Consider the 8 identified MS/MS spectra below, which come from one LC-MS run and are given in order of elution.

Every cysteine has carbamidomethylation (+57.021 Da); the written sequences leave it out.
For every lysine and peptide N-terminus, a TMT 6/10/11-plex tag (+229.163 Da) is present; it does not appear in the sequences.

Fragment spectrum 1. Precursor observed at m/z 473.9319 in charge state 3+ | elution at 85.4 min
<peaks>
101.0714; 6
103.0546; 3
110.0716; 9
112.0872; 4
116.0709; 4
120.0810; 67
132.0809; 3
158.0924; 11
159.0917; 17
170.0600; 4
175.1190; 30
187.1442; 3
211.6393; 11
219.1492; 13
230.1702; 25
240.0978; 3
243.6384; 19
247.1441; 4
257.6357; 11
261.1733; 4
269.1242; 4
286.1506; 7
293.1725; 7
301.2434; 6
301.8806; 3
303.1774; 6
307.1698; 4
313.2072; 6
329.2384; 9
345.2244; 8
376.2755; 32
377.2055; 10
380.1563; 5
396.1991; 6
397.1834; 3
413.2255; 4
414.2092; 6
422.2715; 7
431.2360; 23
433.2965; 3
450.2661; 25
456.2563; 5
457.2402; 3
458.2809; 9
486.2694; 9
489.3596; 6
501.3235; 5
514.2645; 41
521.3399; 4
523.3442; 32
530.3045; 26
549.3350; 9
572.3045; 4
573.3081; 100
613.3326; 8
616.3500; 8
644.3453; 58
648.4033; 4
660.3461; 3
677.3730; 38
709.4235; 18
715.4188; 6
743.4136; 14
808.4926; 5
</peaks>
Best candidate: VEDAVFVQQR
Assignment confidence: 99%
Explained intensity: 57% | Organism: Mus musculus | Observed mass: 1418.774 Da
Ions assigned: {"y1 +R": 175.1190, "y2 +Q": 303.1774, "y3 +Q": 431.2360, "y4 +V": 530.3045, "y5 +F": 677.3730, "b1 +V": 329.2384, "b2 +E": 458.2809, "b3 +D": 573.3081, "b4 +A": 644.3453, "b5 +V": 743.4136, "y1-NH3": 158.0924, "y2-NH3": 286.1506, "y3-H2O": 413.2255, "y3-NH3": 414.2092, "y5-NH3": 660.3461, "a1": 301.2434, "a4": 616.3500, "a5": 715.4188, "int VF-CO": 219.1492, "int VF": 247.1441, "imm Q": 101.0714, "imm R-NH3": 112.0872, "imm F": 120.0810, "whole tag": 230.1702}

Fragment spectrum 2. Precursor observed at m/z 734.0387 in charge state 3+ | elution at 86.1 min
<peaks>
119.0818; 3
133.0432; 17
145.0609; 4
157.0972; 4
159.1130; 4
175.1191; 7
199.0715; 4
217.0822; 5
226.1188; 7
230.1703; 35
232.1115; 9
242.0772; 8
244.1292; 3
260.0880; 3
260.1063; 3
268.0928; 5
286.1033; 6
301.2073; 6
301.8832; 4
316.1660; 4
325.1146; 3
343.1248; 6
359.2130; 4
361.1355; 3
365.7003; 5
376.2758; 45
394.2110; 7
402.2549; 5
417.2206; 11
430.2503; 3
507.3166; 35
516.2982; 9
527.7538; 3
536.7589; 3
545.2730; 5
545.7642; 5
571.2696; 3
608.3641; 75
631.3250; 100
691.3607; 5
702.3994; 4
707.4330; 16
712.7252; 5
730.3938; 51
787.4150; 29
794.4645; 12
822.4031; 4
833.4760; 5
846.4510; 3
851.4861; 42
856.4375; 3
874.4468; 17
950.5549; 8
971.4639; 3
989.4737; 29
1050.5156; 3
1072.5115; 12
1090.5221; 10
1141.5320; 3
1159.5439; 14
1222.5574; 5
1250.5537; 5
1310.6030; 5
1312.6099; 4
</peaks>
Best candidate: ATNDVGSDTCVGSVTMK
Assignment confidence: 99%
Explained intensity: 82% | Organism: Mus musculus | Observed mass: 2199.094 Da
Ions assigned: {"y1 +K": 376.2758, "y2 +M": 507.3166, "y3 +T": 608.3641, "y4 +V": 707.4330, "y5 +S": 794.4645, "y6 +G": 851.4861, "y7 +V": 950.5549, "b1 +A": 301.2073, "b2 +T": 402.2549, "b3 +N": 516.2982, "b4 +D": 631.3250, "b5 +V": 730.3938, "b6 +G": 787.4150, "b7 +S": 874.4468, "b8 +D": 989.4737, "b9 +T": 1090.5221, "b10 +C": 1250.5537, "y6-H2O": 833.4760, "b7-H2O": 856.4375, "b8-H2O": 971.4639, "b9-H2O": 1072.5115, "a5": 702.3994, "a7": 846.4510, "a10": 1222.5574, "int GS": 145.0609, "int VG": 157.0972, "int DT-H2O": 199.0715, "int DT": 217.0822, "int VGS-H2O": 226.1188, "int CV-CO": 232.1115, "int GSD-H2O": 242.0772, "int VGS": 244.1292, "int GSD": 260.0880, "int CV": 260.1063, "int GSDT": 361.1355, "imm C(cam)": 133.0432, "whole tag": 230.1703}

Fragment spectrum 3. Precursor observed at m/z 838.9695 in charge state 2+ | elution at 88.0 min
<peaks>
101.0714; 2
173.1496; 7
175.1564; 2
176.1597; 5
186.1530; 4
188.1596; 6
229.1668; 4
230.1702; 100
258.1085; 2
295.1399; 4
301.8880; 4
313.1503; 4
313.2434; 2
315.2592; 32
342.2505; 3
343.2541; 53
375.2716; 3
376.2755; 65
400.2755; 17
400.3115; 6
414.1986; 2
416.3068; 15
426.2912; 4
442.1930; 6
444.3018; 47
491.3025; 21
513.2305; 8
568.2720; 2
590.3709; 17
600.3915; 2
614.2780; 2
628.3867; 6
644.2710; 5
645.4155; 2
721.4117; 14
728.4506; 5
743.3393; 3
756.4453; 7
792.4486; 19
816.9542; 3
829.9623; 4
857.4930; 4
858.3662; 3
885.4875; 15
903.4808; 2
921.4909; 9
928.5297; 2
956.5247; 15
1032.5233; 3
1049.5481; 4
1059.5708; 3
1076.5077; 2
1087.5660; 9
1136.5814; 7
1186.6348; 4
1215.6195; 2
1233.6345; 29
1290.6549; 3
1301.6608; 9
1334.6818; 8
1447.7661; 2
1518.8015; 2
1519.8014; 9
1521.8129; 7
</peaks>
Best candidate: LTPSQEAMVDK
Assignment confidence: 99%
Explained intensity: 85% | Organism: Mus musculus | Observed mass: 1675.924 Da
Ions assigned: {"y1 +K": 376.2755, "y2 +D": 491.3025, "y3 +V": 590.3709, "y4 +M": 721.4117, "y5 +A": 792.4486, "y6 +E": 921.4909, "y7 +Q": 1049.5481, "y8 +S": 1136.5814, "y9 +P": 1233.6345, "y10 +T": 1334.6818, "b1 +L": 343.2541, "b2 +T": 444.3018, "b4 +PS": 628.3867, "b5 +Q": 756.4453, "b6 +E": 885.4875, "b7 +A": 956.5247, "b8 +M": 1087.5660, "b9 +V": 1186.6348, "b10 +D": 1301.6608, "y6-H2O": 903.4808, "y7-NH3": 1032.5233, "y9-H2O": 1215.6195, "b2-H2O": 426.2912, "a1": 315.2592, "a2": 416.3068, "a4": 600.3915, "a5": 728.4506, "a6": 857.4930, "a7": 928.5297, "a8": 1059.5708, "precursor-H2O 2+": 829.9623, "int QE": 258.1085, "int PSQ-H2O": 295.1399, "int PSQ": 313.1503, "int TPSQ": 414.1986, "int PSQE": 442.1930, "int PSQEA": 513.2305, "int PSQEAM": 644.2710, "imm Q": 101.0714, "whole tag": 230.1702}

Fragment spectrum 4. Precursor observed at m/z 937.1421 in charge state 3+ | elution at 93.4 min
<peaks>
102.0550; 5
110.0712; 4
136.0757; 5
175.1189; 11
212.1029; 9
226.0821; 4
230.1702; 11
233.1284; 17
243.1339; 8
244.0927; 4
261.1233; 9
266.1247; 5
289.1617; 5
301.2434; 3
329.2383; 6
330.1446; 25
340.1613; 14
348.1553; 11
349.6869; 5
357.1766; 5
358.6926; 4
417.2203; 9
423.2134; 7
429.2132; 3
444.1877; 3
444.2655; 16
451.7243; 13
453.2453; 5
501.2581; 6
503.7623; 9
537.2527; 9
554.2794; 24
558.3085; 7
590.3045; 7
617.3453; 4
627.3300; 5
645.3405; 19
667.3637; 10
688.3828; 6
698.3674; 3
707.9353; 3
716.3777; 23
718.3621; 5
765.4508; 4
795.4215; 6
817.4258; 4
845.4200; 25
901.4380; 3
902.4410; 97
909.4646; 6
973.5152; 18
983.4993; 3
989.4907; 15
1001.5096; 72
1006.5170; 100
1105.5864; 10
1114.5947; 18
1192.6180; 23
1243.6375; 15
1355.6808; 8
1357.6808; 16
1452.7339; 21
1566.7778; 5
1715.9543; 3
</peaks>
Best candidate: VDNSAEGVIENPYSVPNQIHQNR
Assignment confidence: 99%
Explained intensity: 93% | Organism: Mus musculus | Observed mass: 2808.404 Da
Ions assigned: {"y1 +R": 175.1189, "y2 +N": 289.1617, "y3 +Q": 417.2203, "y4 +H": 554.2794, "y5 +I": 667.3637, "y6 +Q": 795.4215, "y7 +N": 909.4646, "y8 +P": 1006.5170, "y8 2+": 503.7623, "y9 +V": 1105.5864, "y10 +S": 1192.6180, "y11 +Y": 1355.6808, "y12 +P": 1452.7339, "y13 +N": 1566.7778, "b1 +V": 329.2383, "b2 +D": 444.2655, "b3 +N": 558.3085, "b4 +S": 645.3405, "b5 +A": 716.3777, "b6 +E": 845.4200, "b7 +G": 902.4410, "b8 +V": 1001.5096, "b9 +I": 1114.5947, "b10 +E": 1243.6375, "b11 +N": 1357.6808, "y4-NH3": 537.2527, "y8-NH3": 989.4907, "y12-NH3 2+": 718.3621, "b4-H2O": 627.3300, "b5-H2O": 698.3674, "b8-H2O": 983.4993, "a1": 301.2434, "a4": 617.3453, "a5": 688.3828, "a6": 817.4258, "a8": 973.5152, "int NP": 212.1029, "int EN-H2O": 226.0821, "int PY-CO": 233.1284, "int IE": 243.1339, "int EN": 244.0927, "int PY": 261.1233, "int HQ": 266.1247, "int PYS-H2O": 330.1446, "int PNQ": 340.1613, "int PYS": 348.1553, "int IEN": 357.1766, "int PNQI": 453.2453, "int PNQIH": 590.3045, "imm E": 102.0550, "imm H": 110.0712, "imm Y": 136.0757, "whole tag": 230.1702}

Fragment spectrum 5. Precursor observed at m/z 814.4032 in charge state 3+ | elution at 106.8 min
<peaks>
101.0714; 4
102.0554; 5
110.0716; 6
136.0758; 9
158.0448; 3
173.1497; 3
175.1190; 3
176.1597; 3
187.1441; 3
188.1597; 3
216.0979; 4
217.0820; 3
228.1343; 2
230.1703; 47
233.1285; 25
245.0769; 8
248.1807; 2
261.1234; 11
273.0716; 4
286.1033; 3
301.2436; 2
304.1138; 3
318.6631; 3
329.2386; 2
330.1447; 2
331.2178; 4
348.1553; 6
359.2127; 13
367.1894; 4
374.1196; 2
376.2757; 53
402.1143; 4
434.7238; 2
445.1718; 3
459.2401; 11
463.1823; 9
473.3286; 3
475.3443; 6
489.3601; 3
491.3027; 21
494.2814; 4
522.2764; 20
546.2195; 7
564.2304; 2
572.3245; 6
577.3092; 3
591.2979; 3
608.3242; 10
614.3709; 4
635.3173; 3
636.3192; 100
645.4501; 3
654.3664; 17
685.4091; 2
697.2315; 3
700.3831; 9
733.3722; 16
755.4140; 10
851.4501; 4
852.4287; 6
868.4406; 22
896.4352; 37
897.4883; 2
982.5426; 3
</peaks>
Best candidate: EYNPYPYSDTINTYDK
Assignment confidence: 99%
Explained intensity: 78% | Organism: Mus musculus | Observed mass: 2440.188 Da
Ions assigned: {"y1 +K": 376.2757, "y2 +D": 491.3027, "y3 +Y": 654.3664, "y4 +T": 755.4140, "y6 +IN": 982.5426, "b1 +E": 359.2127, "b2 +Y": 522.2764, "b3 +N": 636.3192, "b4 +P": 733.3722, "b5 +Y": 896.4352, "y5-H2O": 851.4501, "y5-NH3": 852.4287, "y8-NH3 2+": 591.2979, "a1": 331.2178, "a2": 494.2814, "a3": 608.3242, "a5": 868.4406, "int NT": 216.0979, "int DT": 217.0820, "int IN": 228.1343, "int PY-CO": 233.1285, "int PY": 261.1234, "int SDT-H2O": 286.1033, "int SDT": 304.1138, "int PYS-H2O": 330.1447, "int PYS": 348.1553, "int PYSD": 463.1823, "int PYSDT": 564.2304, "imm E": 102.0554, "imm Y": 136.0758, "whole tag": 230.1703}

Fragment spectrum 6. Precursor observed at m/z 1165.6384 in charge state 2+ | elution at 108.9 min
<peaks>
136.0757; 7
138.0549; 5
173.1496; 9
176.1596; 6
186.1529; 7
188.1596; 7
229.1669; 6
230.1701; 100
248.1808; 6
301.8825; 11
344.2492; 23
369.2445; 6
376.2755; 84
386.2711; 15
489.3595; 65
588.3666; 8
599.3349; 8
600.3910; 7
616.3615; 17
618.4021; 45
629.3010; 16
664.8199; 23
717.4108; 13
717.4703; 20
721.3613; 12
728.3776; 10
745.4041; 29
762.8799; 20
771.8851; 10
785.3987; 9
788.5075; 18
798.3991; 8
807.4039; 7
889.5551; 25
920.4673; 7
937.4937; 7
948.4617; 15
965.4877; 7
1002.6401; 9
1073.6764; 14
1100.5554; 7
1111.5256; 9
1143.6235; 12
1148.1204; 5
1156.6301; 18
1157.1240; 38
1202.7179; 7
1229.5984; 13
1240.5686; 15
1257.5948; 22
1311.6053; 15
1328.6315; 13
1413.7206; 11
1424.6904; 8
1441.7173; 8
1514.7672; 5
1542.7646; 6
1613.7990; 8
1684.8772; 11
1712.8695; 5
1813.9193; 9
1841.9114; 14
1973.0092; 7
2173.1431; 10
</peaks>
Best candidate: RTEEGYYEAITAVELK
Assignment confidence: 99%
Explained intensity: 87% | Organism: Mus musculus | Observed mass: 2329.262 Da
Ions assigned: {"y1 +K": 376.2755, "y2 +L": 489.3595, "y3 +E": 618.4021, "y4 +V": 717.4703, "y5 +A": 788.5075, "y6 +T": 889.5551, "y7 +I": 1002.6401, "y8 +A": 1073.6764, "y9 +E": 1202.7179, "b1 +R": 386.2711, "b3 +TE": 616.3615, "b4 +E": 745.4041, "b6 +GY": 965.4877, "b8 +YE": 1257.5948, "b8 2+": 629.3010, "b9 +A": 1328.6315, "b9 2+": 664.8199, "b10 +I": 1441.7173, "b10 2+": 721.3613, "b11 +T": 1542.7646, "b11 2+": 771.8851, "b12 +A": 1613.7990, "b12 2+": 807.4039, "b13 +V": 1712.8695, "b14 +E": 1841.9114, "y3-H2O": 600.3910, "b3-NH3": 599.3349, "b4-NH3": 728.3776, "b5-NH3": 785.3987, "b6-NH3": 948.4617, "b7-NH3": 1111.5256, "b8-NH3": 1240.5686, "b9-NH3": 1311.6053, "b10-NH3": 1424.6904, "b11-H2O 2+": 762.8799, "b12-H2O 2+": 798.3991, "a3": 588.3666, "a4": 717.4108, "a6": 937.4937, "a8": 1229.5984, "a10": 1413.7206, "a11": 1514.7672, "a13": 1684.8772, "a14": 1813.9193, "precursor-H2O 2+": 1156.6301, "precursor-NH3 2+": 1157.1240, "imm Y": 136.0757, "whole tag": 230.1701}

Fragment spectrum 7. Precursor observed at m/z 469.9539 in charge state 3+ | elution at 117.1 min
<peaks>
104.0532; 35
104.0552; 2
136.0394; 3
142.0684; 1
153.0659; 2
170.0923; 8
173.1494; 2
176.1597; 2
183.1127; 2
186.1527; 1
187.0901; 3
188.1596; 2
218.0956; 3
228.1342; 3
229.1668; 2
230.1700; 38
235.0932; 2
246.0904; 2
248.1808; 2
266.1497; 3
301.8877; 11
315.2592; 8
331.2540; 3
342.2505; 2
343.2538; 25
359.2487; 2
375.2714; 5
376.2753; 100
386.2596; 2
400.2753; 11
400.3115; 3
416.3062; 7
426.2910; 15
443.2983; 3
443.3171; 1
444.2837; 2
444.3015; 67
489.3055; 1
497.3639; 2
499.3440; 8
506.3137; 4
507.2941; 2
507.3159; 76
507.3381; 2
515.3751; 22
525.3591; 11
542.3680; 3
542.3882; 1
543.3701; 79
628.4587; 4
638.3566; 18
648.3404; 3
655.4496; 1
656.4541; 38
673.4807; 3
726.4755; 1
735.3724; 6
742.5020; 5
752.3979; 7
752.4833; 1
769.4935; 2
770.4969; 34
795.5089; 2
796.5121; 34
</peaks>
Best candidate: LTVLNMMK
Assignment confidence: 99%
Explained intensity: 80% | Organism: Mus musculus | Observed mass: 1406.840 Da
Ions assigned: {"y1 +K": 376.2753, "y2 +M": 507.3159, "y3 +M": 638.3566, "y4 +N": 752.3979, "b1 +L": 343.2538, "b2 +T": 444.3015, "b3 +V": 543.3701, "b4 +L": 656.4541, "b5 +N": 770.4969, "y1-NH3": 359.2487, "y2-H2O": 489.3055, "y4-NH3": 735.3724, "b2-H2O": 426.2910, "b3-H2O": 525.3591, "b5-H2O": 752.4833, "a1": 315.2592, "a2": 416.3062, "a3": 515.3751, "a4": 628.4587, "a5": 742.5020, "int NM-CO": 218.0956, "int LN": 228.1342, "int NM": 246.0904, "imm M": 104.0532, "whole tag": 230.1700}

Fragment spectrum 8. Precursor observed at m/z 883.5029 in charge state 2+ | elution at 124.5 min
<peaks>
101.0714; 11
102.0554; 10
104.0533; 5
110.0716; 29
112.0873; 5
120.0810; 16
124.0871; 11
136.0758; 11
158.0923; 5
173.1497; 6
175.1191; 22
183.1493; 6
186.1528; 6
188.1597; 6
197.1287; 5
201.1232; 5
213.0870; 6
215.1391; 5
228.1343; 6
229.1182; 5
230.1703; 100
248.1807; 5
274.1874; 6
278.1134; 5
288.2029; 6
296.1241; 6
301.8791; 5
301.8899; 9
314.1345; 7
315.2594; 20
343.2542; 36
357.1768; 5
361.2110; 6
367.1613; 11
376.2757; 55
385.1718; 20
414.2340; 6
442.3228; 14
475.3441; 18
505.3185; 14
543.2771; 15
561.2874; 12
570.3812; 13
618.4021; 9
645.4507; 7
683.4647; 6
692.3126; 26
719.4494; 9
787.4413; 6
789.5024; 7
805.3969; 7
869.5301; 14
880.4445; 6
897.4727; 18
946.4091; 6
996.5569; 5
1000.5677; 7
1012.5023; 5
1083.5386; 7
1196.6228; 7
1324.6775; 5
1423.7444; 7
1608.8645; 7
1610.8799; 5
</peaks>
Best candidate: LVQLADMLLNHNR
Assignment confidence: 99%
Explained intensity: 46% | Organism: Mus musculus | Observed mass: 1764.991 Da
Ions assigned: {"y1 +R": 175.1191, "y7": 897.4727, "y8 +D": 1012.5023, "y9 +A": 1083.5386, "y10 +L": 1196.6228, "y11 +Q": 1324.6775, "y12 +V": 1423.7444, "b1 +L": 343.2542, "b2 +V": 442.3228, "b3 +Q": 570.3812, "b4 +L": 683.4647, "b6 +AD": 869.5301, "b7 +M": 1000.5677, "y1-NH3": 158.0923, "y7-NH3": 880.4445, "b12-H2O 2+": 787.4413, "a1": 315.2594, "imm Q": 101.0714, "imm M": 104.0533, "imm H": 110.0716, "imm R-NH3": 112.0873, "whole tag": 230.1703}

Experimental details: The sample was sourced from Mus musculus. Sample details: material: heart; mixed conditions: sexes and strains or genotypes in one TMT set; fraction: 3. Proteins were subjected to digestion with trypsin. The spectra come from Q Exactive HF, and fragmentation was by HCD.